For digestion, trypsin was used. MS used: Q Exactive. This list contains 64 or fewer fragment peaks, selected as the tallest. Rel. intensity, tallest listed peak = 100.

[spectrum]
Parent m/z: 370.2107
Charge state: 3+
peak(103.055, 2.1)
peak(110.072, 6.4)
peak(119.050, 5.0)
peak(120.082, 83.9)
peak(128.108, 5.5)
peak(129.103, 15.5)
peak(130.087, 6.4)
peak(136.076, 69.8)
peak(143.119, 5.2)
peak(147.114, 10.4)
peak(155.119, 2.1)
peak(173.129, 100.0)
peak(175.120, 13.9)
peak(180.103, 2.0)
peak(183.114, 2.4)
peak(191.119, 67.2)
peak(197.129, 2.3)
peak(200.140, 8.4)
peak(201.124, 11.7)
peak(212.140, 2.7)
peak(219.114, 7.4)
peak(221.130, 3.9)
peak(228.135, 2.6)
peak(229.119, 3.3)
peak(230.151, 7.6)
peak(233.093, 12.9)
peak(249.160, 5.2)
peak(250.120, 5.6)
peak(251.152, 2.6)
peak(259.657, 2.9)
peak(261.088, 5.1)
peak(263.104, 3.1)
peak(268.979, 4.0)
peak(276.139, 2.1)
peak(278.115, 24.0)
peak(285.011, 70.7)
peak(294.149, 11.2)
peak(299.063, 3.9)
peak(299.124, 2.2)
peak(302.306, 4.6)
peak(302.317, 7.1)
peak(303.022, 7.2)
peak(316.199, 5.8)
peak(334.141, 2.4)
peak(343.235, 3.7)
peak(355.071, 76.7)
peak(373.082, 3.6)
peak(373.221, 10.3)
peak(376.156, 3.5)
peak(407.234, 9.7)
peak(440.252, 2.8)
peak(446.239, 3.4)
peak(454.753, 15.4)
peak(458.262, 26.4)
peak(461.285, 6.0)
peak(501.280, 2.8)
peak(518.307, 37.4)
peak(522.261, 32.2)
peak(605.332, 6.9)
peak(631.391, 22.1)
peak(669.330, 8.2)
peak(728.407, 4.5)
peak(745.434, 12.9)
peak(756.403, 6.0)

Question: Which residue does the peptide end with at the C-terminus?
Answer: Arginine (R).

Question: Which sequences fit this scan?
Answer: SLYNLGGTKR
Certainty: very strong, 99%

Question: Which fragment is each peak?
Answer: 173.13 a2, 136.08 immonium Y, 518.31 y5, 631.39 y6, 454.75 y8++, 175.12 y1, 745.43 y7, 201.12 b2, 373.22 y7++, 461.29 y4, 316.20 y6++, 728.41 y7-NH3, 446.24 y8-NH3++, 259.66 y5++, 501.28 y5-NH3, 228.14 internal LGG, 183.11 b2-H2O